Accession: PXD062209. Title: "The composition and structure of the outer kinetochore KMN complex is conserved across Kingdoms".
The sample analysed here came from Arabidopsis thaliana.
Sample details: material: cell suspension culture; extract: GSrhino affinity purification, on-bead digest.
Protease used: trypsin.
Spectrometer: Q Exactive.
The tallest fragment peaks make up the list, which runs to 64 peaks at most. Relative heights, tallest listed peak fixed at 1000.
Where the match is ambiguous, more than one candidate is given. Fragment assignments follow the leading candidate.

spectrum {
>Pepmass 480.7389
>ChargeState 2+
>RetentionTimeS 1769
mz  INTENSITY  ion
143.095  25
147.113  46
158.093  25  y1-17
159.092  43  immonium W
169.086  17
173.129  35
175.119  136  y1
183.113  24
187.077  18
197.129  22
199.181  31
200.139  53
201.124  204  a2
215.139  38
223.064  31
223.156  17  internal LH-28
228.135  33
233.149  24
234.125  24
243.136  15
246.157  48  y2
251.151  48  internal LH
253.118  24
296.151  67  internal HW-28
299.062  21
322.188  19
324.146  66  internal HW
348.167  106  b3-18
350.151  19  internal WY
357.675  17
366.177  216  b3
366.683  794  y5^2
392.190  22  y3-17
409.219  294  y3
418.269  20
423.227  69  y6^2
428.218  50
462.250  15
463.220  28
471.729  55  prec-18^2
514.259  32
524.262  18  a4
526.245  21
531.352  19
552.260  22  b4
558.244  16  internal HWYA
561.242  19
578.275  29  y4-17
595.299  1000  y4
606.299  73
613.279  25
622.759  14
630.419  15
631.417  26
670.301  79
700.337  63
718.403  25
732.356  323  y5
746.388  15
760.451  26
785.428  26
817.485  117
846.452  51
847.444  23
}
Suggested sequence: DLHWYAR
Certainty: 0.99
Close rivals: none
Formula: C45H61N13O11 | Calculated mass: 959.4613 Da | Precursor error: +2.0 ppm | Intensity explained: 74% | Bond coverage: 6 of 6 | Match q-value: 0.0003 | Source protein: (thale cress) hypothetical protein (At3g52220, A0A384L4L6) | Residues: 47-53 | Taxon: Arabidopsis thaliana | Precursor neutral mass: 959.463 Da | Stretches of unproven order: none